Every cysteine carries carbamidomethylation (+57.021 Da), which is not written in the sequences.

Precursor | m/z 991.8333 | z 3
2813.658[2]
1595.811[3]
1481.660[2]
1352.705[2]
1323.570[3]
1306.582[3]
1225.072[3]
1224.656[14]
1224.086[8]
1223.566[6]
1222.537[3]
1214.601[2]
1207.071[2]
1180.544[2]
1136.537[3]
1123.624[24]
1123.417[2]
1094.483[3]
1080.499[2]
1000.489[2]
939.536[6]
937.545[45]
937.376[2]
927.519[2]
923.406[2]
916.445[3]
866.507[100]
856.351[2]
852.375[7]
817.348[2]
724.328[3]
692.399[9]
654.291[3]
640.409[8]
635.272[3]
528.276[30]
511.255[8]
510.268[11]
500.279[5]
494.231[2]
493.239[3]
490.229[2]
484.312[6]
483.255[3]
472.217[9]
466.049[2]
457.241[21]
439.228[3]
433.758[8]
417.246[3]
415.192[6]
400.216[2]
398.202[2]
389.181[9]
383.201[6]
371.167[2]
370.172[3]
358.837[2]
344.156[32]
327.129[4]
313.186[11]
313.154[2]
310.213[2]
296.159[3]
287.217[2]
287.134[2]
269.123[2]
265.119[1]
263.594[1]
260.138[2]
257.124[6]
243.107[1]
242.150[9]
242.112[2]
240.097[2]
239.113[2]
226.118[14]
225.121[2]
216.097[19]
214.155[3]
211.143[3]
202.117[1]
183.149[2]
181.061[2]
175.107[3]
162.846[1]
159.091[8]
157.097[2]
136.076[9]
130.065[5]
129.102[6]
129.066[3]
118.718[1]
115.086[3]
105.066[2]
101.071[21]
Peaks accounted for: imm. Q 101.071; imm. Y 136.076; y2-H2O 157.097; imm. W 159.091; y2 175.107; internal-PL-CO 183.149; internal-PL 211.143; internal-QL-CO 214.155; b2 216.097; internal-PQ 226.118; internal-QL 242.150; internal-QGG 243.107; internal-QQ 257.124; internal-YT 265.119; internal-PLV 310.213; internal-QLA 313.186; b3-NH3 327.129; b3 344.156; internal-QGGQ 371.167; internal-PER 383.201; internal-PQY 389.181; internal-GQQT 415.192; y8++ 433.758; b4-H2O 439.228; b4 457.241; y5 484.312; internal-PQYT 490.229; a5 500.279; b5-H2O 510.268; b5-NH3 511.255; b5 528.276; y6 640.409; internal-PQYTYA 724.328; y8 866.507; b8 916.445; y9 937.545; y10 1123.624; y22-H2O++ 1214.601
Leading candidate: SQQLAPQYTYAQGGQQTWAPERPLVGV
Posterior probability: 99%
Modifications: none
Chemical formula: C133H201N37O41
Calculated monoisotopic mass: 2972.4781 Da
Share of listed intensity explained: 72%
Backbone bonds with an ion: 11 of 26
Residues whose order the peaks leave open: S1-Q2, P6-Y8, T9-T17, P20-E21, P23-V25, G26-V27

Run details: Sample: Homo sapiens. Experimental condition: strain: primary erythroid progenitor (CFU-E) cells; material: whole cell lysate; clinical group: healthy donor; treatment: unstimulated, growth factor deprived; method: label-free LC-MS/MS, Q Exactive. Fragmentation = HCD.